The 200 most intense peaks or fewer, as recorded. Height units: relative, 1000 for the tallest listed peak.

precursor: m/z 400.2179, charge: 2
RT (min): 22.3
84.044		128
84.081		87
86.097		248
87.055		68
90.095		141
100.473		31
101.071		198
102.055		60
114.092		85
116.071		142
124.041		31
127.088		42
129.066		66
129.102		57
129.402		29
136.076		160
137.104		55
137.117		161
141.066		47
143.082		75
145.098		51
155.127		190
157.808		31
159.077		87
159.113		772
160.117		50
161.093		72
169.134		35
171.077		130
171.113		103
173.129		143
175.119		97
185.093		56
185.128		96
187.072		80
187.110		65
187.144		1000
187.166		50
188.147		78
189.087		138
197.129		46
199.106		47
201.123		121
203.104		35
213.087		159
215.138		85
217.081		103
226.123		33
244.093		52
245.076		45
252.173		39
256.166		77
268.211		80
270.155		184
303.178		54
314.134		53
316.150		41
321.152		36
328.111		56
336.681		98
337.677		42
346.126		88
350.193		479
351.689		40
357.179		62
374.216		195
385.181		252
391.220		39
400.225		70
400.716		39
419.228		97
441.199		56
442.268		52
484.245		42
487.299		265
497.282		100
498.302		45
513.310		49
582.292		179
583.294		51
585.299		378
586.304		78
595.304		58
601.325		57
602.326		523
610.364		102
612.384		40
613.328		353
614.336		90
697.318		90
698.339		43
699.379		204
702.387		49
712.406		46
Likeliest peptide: TITVDDK[+8.0142]
Confidence: 0.80
What each peak is: 86.097 = immonium L/I; 137.117 = y1-H2O; 155.127 = y1; 187.144 = a2; 188.147 = a2 isotope; 197.129 = b2-H2O; 215.138 = b2; 270.155 = y2; 316.150 = internal-TVD; 385.181 = y3; 484.245 = y4; 585.299 = y5; 586.304 = y5 isotope

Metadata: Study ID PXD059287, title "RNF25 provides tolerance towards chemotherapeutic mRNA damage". The sample derives from Homo sapiens. The sample: strain: HAP1; material: cells; dose: 5 µM; time: 4 hours; extract: diGly (ubiquitin remnant) peptide enrichment. The proteins were cleaved with trypsin. Recorded with HCD fragmentation (instrument: Q Exactive Plus).